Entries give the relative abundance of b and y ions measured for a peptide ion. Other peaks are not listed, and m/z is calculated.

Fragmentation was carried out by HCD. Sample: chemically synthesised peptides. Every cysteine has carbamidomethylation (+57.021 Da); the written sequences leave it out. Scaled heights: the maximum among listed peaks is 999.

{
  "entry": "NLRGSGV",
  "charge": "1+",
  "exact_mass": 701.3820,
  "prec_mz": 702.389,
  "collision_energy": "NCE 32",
  "mz_values": [228.134, 384.235, 441.257, 475.262, 528.289, 585.310, 588.346],
  "intensity_values": [549, 999, 90, 220, 100, 220, 70],
  "assignment": ["b2", "b3", "b4", "y5", "b5", "b6", "y6"]
}

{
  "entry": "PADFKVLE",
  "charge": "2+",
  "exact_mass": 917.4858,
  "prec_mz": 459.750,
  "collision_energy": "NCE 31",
  "mz_values": [148.060, 169.097, 261.145, 280.147, 284.124, 329.682, 386.224, 431.193, 488.308, 559.287, 635.376, 658.356, 750.403, 771.440, 821.440],
  "intensity_values": [805, 924, 999, 104, 924, 209, 507, 567, 403, 641, 537, 731, 597, 164, 850],
  "assignment": ["y1", "b2", "y2", "b5(2+)", "b3", "b6(2+)", "b7(2+)", "b4", "y4", "b5", "y5", "b6", "y6", "b7", "y7"]
}

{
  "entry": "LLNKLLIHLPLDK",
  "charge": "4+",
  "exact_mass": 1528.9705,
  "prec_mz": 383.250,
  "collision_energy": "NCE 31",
  "mz_values": [147.113, 227.175, 236.642, 262.140, 341.218, 361.713, 375.224, 418.255, 435.275, 469.313, 472.277, 472.969, 474.797, 531.340, 582.397, 585.361, 595.387, 652.408, 695.481, 722.420, 808.565, 835.504, 945.624, 948.588, 1061.672],
  "intensity_values": [200, 150, 150, 500, 30, 210, 180, 80, 40, 140, 999, 30, 50, 70, 210, 230, 70, 40, 110, 150, 80, 90, 20, 80, 30],
  "assignment": ["y1", "b2", "y4(2+)", "y2", "b3", "y6(2+)", "y3", "y7(2+)", "y11(3+)", "b4", "y4", "y12(3+)", "y8(2+)", "y9(2+)", "b5", "y5", "y10(2+)", "y11(2+)", "b6", "y6", "b7", "y7", "b8", "y8", "y9"]
}